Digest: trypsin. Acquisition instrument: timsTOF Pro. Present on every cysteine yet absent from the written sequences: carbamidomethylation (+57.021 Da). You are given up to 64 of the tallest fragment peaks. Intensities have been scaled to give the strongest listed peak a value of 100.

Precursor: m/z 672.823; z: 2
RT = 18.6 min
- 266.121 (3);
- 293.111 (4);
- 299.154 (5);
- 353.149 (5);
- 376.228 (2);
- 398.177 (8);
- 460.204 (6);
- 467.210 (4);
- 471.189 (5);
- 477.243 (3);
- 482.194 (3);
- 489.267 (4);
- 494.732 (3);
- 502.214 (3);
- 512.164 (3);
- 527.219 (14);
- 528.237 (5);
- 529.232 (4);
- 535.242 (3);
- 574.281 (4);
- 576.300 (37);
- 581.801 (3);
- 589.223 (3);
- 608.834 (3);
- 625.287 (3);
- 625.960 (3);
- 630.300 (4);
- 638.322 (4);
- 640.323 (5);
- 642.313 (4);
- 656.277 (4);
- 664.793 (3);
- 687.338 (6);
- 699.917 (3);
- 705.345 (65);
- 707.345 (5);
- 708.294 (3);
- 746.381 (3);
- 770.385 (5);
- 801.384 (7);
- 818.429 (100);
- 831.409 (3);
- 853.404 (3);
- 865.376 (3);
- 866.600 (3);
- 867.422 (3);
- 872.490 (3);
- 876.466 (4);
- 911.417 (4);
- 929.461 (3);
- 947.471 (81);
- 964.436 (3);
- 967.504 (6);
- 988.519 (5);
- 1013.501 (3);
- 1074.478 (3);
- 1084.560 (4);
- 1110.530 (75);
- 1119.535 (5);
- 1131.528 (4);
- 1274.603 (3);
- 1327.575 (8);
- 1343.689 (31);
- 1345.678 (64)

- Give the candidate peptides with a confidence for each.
  AYYELESENVK
Match confidence: 0.99

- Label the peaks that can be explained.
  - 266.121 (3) ?;
- 293.111 (4) ?;
- 299.154 (5) ?;
- 353.149 (5) ?;
- 376.228 (2) ?;
- 398.177 (8) b3;
- 460.204 (6) ?;
- 467.210 (4) ?;
- 471.189 (5) ?;
- 477.243 (3) ?;
- 482.194 (3) ?;
- 489.267 (4) y4;
- 494.732 (3) ?;
- 502.214 (3) ?;
- 512.164 (3) ?;
- 527.219 (14) b4;
- 528.237 (5) ?;
- 529.232 (4) ?;
- 535.242 (3) YELE internal;
- 574.281 (4) ?;
- 576.300 (37) y5;
- 581.801 (3) ?;
- 589.223 (3) ?;
- 608.834 (3) ?;
- 625.287 (3) ?;
- 625.960 (3) ?;
- 630.300 (4) ?;
- 638.322 (4) ?;
- 640.323 (5) ?;
- 642.313 (4) ?;
- 656.277 (4) ?;
- 664.793 (3) ?;
- 687.338 (6) y6-H2O;
- 699.917 (3) ?;
- 705.345 (65) y6;
- 707.345 (5) ?;
- 708.294 (3) ?;
- 746.381 (3) ?;
- 770.385 (5) ?;
- 801.384 (7) ?;
- 818.429 (100) y7;
- 831.409 (3) ?;
- 853.404 (3) ?;
- 865.376 (3) ?;
- 866.600 (3) ?;
- 867.422 (3) ?;
- 872.490 (3) ?;
- 876.466 (4) ?;
- 911.417 (4) ?;
- 929.461 (3) y8-H2O;
- 947.471 (81) y8;
- 964.436 (3) ?;
- 967.504 (6) ?;
- 988.519 (5) ?;
- 1013.501 (3) ?;
- 1074.478 (3) ?;
- 1084.560 (4) ?;
- 1110.530 (75) y9;
- 1119.535 (5) ?;
- 1131.528 (4) ?;
- 1274.603 (3) ?;
- 1327.575 (8) ?;
- 1343.689 (31) ?;
- 1345.678 (64) ?

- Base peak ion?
  The peak at m/z 818.429 is assigned to y7, which represents the last 7 residues (LESENVK), charge 1+.